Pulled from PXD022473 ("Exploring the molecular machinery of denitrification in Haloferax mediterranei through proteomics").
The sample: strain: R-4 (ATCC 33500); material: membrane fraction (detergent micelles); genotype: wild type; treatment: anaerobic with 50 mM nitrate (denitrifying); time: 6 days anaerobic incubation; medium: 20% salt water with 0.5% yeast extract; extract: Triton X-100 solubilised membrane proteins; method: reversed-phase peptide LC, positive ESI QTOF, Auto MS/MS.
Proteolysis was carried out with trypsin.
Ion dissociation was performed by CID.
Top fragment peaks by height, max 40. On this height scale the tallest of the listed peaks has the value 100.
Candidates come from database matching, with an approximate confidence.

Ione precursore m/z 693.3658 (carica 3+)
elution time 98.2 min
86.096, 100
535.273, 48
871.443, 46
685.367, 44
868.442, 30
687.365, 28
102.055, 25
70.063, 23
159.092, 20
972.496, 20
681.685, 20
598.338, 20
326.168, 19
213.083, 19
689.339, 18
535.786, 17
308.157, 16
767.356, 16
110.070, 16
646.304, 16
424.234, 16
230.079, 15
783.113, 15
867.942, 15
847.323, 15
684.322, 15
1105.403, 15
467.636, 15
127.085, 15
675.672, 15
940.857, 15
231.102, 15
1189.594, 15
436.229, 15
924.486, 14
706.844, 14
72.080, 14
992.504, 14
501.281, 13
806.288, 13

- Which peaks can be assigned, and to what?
    70.06 Imm-P
  86.10 Imm-L/I
  102.06 a1
  110.07 Imm-H
  159.09 Imm-W
  213.08 b2-18
  231.10 b2
  326.17 b3-18
  436.23 y6^2+
  535.27 y8^2+
  598.34 y4
  685.37 y5
  687.37 prec-18^3+
  689.34 y11^2+
  867.94 y14^2+
  868.44 y14^2+ 13C
  871.44 y6
  924.49 y15^2+
  972.50 y7
  992.50 b9-17
  1189.59 b11-18

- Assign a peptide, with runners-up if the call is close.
  ETLLMLHGNPTWSFLYR
Estimated confidence: 0.90
Next best: none in contention